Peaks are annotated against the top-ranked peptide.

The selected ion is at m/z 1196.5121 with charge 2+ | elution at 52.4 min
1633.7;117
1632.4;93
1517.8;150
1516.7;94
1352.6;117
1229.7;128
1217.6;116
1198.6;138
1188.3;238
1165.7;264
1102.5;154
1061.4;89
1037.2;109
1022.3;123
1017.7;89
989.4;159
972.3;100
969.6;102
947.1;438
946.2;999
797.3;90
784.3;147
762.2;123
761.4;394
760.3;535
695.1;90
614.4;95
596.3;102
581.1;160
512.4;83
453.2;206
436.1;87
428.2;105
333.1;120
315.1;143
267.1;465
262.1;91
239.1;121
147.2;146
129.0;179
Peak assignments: 147.2 -> y1 | 262.1 -> y2 | 333.1 -> y3 | 760.3 -> y7 | 989.4 -> y9 | 1102.5 -> y10 | 1217.6 -> y11 | 267.1 -> b2 | 453.2 -> b3 | 129.0 -> y1-H2O | 315.1 -> y3-H2O | 428.2 -> y4-H2O | 972.3 -> y9-NH3 | 239.1 -> a2 | 1188.3 -> precursor-NH3++
Best hit: HEWQTNTYDDINDPCNLADK
ID confidence: 99%
Modified residues: none | Chemical formula: C101H146N28O38S | Theoretical neutral mass: 2391.0074 Da | Precursor error: +1.0 ppm | Intensity explained: 39% | Cleavages seen: 9 of 19 | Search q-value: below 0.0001 | From protein: Cofilin-1-B (cfl1-b, P45593) | Position in protein: 133-152

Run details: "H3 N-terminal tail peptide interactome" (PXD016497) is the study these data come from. Origin (species): Xenopus laevis. Experimental condition: material: egg extract; extract: biotinylated H3.3 N-terminal tail peptide pull-down, streptavidin beads. The digesting enzyme was trypsin. Measured on Orbitrap Fusion (HCD). Fragment m/z values are accurate only to about 0.5.